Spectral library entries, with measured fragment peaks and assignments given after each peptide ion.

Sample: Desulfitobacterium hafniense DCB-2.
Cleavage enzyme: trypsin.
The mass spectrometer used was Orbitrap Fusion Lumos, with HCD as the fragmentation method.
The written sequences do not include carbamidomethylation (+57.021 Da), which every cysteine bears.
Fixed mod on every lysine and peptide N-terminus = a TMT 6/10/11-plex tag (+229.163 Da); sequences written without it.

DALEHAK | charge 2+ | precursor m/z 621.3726
110.072 217 "imm(H)"
116.072 38
156.124 55
158.137 52
159.134 72
173.151 76
176.161 79
178.253 291
181.110 33 "int. HA-CO"
186.154 54
188.161 66
209.105 88 "int. HA"
218.152 30
230.172 822 "intact tag"
238.084 38
247.198 36
248.183 45
249.100 36 "int. EH-H2O"
267.111 52 "int. EH"
273.214 155
289.190 45
338.149 40 "int. EHA"
345.200 601 "b1"
348.170 37
376.279 505 "y1"
388.243 272 "a2"
398.217 43 "b5(2+)"
416.238 596 "b2"
426.249 86
429.260 33
447.316 653 "y2"
449.275 51 "y6(2+)"
461.254 61
501.328 184 "a3"
529.323 451 "b3"
542.308 46
567.796 64
584.376 588 "y3"
612.365 97 "precursor-H2O(2+)"
629.351 33
630.371 203 "a4"
637.299 59
658.366 999 "b4"
695.410 56 "y4-H2O"
708.338 35
713.419 268 "y4"
739.415 53
743.420 34
767.431 218 "a5"
795.425 509 "b5"
826.504 151 "y5"
838.468 60 "a6"
866.463 242 "b6"
884.474 147
897.541 295 "y6"
925.477 46
933.493 34
1012.568 176
1054.583 34
1065.597 48
1066.586 127
1069.594 97
1083.608 821
1086.616 478
Confidence: 0.99

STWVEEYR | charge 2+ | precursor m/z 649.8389
102.056 117 "imm(E)"
110.072 85
112.088 65 "imm(R-NH3)"
115.088 64
116.072 94
136.077 479 "imm(Y)"
158.094 271 "y1-NH3"
159.093 203 "imm(W)"
173.151 50
175.120 751 "y1"
176.161 80
178.251 241
186.154 58
187.088 46
188.161 100
206.094 145
229.120 65 "int. VE"
230.172 804 "intact tag"
247.110 58
258.162 78
259.095 84 "int. EE"
260.141 75 "int. TW-CO"
265.120 108
288.137 125 "int. TW"
289.210 130 "a1"
303.147 52
317.205 202 "b1"
321.158 308 "y2-NH3"
338.185 999 "y2"
358.164 59 "int. VEE"
374.227 63
376.279 118
387.205 57 "int. TWV"
390.258 136 "a2"
400.243 72 "b2-H2O"
415.201 44 "int. WVE"
418.253 366 "b2"
467.229 251 "y3"
545.278 41
560.309 52
574.345 44
576.339 277 "a3"
586.323 90 "b3-H2O"
596.273 68 "y4"
604.334 673 "b3"
627.825 40
640.832 70 "precursor-H2O(2+)"
675.408 127 "a4"
695.341 78 "y5"
703.403 541 "b4"
804.451 96 "a5"
832.446 602 "b5"
881.420 159 "y6"
896.469 44
917.457 42
933.494 148 "a6"
961.489 441 "b6"
982.468 184 "y7"
1069.502 186
1096.520 43
1123.516 115
1126.528 72
1140.538 802
1143.548 337
Confidence: 0.99

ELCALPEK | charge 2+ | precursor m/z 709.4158
173.151 30
175.157 16
176.161 38
178.255 20
186.154 30
188.161 49
204.081 15 "int. CA-CO"
218.151 12
227.104 14 "int. PE"
230.172 506 "intact tag"
232.077 30 "int. CA"
248.183 12
254.152 30
274.124 26 "int. LC"
313.246 12
331.220 182 "a1"
345.162 75 "int. LCA"
359.216 406 "b1"
359.251 11 "y1-NH3"
373.211 10
376.279 307 "y1"
444.249 52
444.306 92 "a2"
447.258 32
448.256 33
472.301 202 "b2"
473.333 10
487.312 12 "y2-H2O"
505.322 59 "y2"
515.307 11
541.323 64
584.365 31 "y3-H2O"
588.343 10
601.373 14
602.376 999 "y3"
604.338 151 "a3"
612.360 55
632.333 459 "b3"
675.375 183 "a4"
700.411 24 "precursor-H2O(2+)"
703.370 679 "b4"
715.461 163 "y4"
725.446 11
786.498 92 "y5"
788.460 165 "a5"
816.455 514 "b5"
913.509 12 "b6"
929.506 11 "y6-NH3"
946.530 130 "y6"
1014.556 15 "a7"
1042.551 50 "b7"
1059.615 102 "y7"
1060.562 18
1188.658 44
1242.678 15
1259.697 150
1260.695 172
1262.704 106
Confidence: 0.99

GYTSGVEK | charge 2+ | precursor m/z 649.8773
110.072 195
116.072 76
136.077 102 "imm(Y)"
156.078 34
173.151 50
175.120 63
176.161 55
178.251 416
186.154 74
188.161 96
230.172 999 "intact tag"
230.180 71
259.199 72 "a1"
274.778 38
275.105 33
278.143 33
278.553 34
287.194 242 "b1"
304.316 33
304.692 72
308.810 34
325.465 36
340.214 40
341.742 36
345.201 43
376.279 402 "y1"
416.548 34
422.264 232 "a2"
424.410 42
450.259 251 "b2"
471.317 86
486.947 37
505.323 227 "y2"
511.771 43
523.313 91 "a3"
551.307 164 "b3"
586.345 50
604.392 42 "y3"
609.851 54
620.331 64 "b4-H2O"
627.861 57
638.340 119 "b4"
640.873 85 "precursor-H2O(2+)"
647.430 46
661.414 138 "y4"
667.369 53 "a5"
695.362 313 "b5"
748.447 213 "y5"
766.435 192 "a6"
794.431 301 "b6"
823.466 43
849.496 243 "y6"
895.479 63 "a7"
923.474 206 "b7"
941.484 174
979.554 47
982.486 50
1012.554 92 "y7"
1069.581 185
1123.600 96
1126.608 95
1140.620 668
1141.618 756
1143.627 464
Confidence: 0.99

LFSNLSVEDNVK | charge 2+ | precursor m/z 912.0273
120.082 34 "imm(F)"
173.151 65
176.161 43
178.248 30
178.255 124
186.154 34
188.161 67
230.172 999 "intact tag"
315.169 25 "int. SNL"
315.262 258 "a1"
331.221 79
343.258 317 "b1"
376.279 367 "y1"
430.290 60
462.332 78 "a2"
463.311 34
475.349 103 "y2"
490.327 169 "b2"
529.360 27
549.365 61 "a3"
550.345 48
559.350 23 "b3-H2O"
572.365 36 "y3-NH3"
577.360 147 "b3"
589.392 303 "y3"
644.388 180
646.383 34
663.410 81 "a4"
673.394 42 "b4-H2O"
691.404 322 "b4"
704.420 109 "y4"
757.473 51
776.493 112 "a5"
790.400 23
804.489 181 "b5"
815.454 38 "y5-H2O"
826.492 28
828.511 35
833.463 133 "y5"
863.527 26 "a6"
873.510 86 "b6-H2O"
891.522 258 "b6"
903.027 24 "precursor-H2O(2+)"
903.513 42 "precursor-NH3(2+)"
932.532 86 "y6"
962.596 35 "a7"
972.581 77 "b7-H2O"
990.589 72 "b7"
994.585 75
995.587 91
1019.565 170 "y7"
1065.626 32
1066.626 38
1119.633 62 "b8"
1132.650 68 "y8"
1142.633 22
1234.661 165 "b9"
1246.694 43 "y9"
1333.728 76 "y10"
1348.704 104 "b10"
1447.770 38 "b11"
1480.792 60 "y11"
1664.920 52
1667.927 49
Confidence: 0.99

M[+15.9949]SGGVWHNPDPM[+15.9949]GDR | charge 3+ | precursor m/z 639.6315
110.072 669 "imm(H)"
116.072 33
132.082 34
158.094 30 "y1-NH3"
159.093 448 "imm(W)"
175.121 234 "y1"
178.254 121
187.088 24
207.090 33
212.105 29
213.089 25
222.105 40
230.172 79 "intact tag"
234.105 44
235.085 25
252.111 155
260.207 28
279.127 33
293.079 70
296.153 38
324.148 68
330.144 30 "y3-NH3"
346.232 28
347.171 49 "y3"
353.149 28
376.280 29
400.241 23 "b2-CH4SO"
430.208 25 "y4-CH4SO"
438.192 27 "int. WHN"
454.756 54
457.265 28 "b3-CH4SO"
468.752 27
486.292 33
486.754 53
499.230 49
509.251 34
510.235 70
514.287 228 "b4-CH4SO"
525.775 42
527.262 999 "y5-CH4SO"
573.249 28 "y5-H2O"
578.285 161 "b4"
585.361 249
591.260 346 "y5"
613.356 435 "b5-CH4SO"
630.381 35
649.359 143 "a5"
670.377 41
677.354 351 "b5"
734.376 23
739.342 242 "y7-CH4SO"
755.447 39
771.441 149
799.381 24
799.436 315 "b6-CH4SO"
803.341 122 "y7"
835.439 77 "a6"
836.361 27
853.386 132 "y8-CH4SO"
863.435 182 "b6"
901.386 31
917.385 53 "y8"
936.492 30 "b7-CH4SO"
990.445 50 "y9-CH4SO"
Confidence: 0.99